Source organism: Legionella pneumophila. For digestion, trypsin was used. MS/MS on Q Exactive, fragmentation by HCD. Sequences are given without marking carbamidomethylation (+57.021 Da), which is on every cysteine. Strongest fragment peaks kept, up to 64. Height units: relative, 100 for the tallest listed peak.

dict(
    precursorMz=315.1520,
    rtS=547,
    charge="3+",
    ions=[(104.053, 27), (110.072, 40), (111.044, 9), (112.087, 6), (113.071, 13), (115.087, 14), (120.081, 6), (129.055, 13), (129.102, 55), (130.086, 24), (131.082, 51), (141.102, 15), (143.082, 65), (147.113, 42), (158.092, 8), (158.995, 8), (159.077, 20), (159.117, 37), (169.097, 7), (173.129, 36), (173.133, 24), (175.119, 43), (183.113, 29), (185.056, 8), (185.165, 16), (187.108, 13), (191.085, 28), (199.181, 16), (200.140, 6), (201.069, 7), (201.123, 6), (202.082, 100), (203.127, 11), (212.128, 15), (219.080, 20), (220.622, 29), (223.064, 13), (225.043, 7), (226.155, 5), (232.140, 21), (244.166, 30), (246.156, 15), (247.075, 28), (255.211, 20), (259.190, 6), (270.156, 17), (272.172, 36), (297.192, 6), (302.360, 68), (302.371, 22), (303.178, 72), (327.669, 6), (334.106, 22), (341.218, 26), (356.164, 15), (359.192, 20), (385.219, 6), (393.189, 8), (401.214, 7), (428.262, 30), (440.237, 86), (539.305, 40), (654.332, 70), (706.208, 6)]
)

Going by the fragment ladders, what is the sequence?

A precursor at m/z 315.1520 with charge 3+ means a neutral mass of 942.434 Da.

y series (read from the C-terminus; start 19.018, water plus a proton):
y1 175.119: +156.101 = R
y2 232.140: +57.021 = G
y3 303.178: +71.038 = A
y4 440.237: +137.059 = H
y5 539.305: +99.068 = V
y6 654.332: +115.027 = D
Whole peptide (MH+) minus the last y ion: 289.11 = a stretch that the mass alone does not identify

Combined: {289.11}DVHAGR. These steps give only the mass of each gap.

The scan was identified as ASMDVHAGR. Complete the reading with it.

289.11 Da is ASM, whose residues add up to 289.110.
Calculated mass 942.434 Da; observed 942.434 Da.

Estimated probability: 99%
Ion assignments: immonium M (104.053), immonium H (110.072), immonium R-NH3 (112.087), a(2) (131.082), y(1)-NH3 (158.092), b(2) (159.077), y(1) (175.119), y(4)^2 (220.622), y(2) (232.140), y(5)^2 (270.156), y(3) (303.178), y(6)^2 (327.669), int. SMD (334.106), y(7)^2 (393.189), y(4) (440.237), y(5) (539.305), y(6) (654.332)